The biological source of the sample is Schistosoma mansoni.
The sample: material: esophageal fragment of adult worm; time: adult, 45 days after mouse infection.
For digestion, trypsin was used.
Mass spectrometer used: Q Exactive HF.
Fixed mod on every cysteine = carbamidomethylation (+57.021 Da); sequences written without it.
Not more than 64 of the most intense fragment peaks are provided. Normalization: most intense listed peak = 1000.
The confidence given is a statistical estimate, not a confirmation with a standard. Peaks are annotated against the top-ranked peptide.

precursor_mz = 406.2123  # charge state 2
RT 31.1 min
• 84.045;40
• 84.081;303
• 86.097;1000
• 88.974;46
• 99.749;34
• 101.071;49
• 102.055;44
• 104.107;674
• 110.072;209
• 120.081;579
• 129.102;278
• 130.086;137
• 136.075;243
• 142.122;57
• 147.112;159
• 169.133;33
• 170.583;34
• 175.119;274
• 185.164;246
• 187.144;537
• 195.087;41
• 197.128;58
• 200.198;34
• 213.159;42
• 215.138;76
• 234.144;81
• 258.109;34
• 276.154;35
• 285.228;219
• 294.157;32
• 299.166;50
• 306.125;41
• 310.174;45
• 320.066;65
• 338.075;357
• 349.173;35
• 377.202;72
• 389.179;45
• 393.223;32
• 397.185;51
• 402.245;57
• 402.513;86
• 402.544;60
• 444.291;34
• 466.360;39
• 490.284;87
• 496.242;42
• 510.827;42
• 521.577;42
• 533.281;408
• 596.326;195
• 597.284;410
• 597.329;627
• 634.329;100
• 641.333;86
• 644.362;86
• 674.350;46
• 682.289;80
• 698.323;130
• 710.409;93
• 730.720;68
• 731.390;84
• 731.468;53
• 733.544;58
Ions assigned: 84.08: immonium K-NH3, 86.10: immonium L/I, 120.08: immonium F, 129.10: y1-H2O, 130.09: y1-NH3, 147.11: y1, 187.14: a2, 197.13: b2-H2O, 215.14: b2, 234.14: y2, 349.17: y3, 496.24: y4, 597.28: y5
Sequences that fit: {"TITFDSK": "99%"}
Modified residues: none
Calculated mass: 810.4123 Da
Precursor mass error: -2.8 ppm
Share of listed intensity explained: 39%
Source protein: ATP-diphosphohydrolase 1 (ATPDase1, Q7YTA4)
Protein's organism: Schistosoma mansoni
Precursor neutral mass: 810.410 Da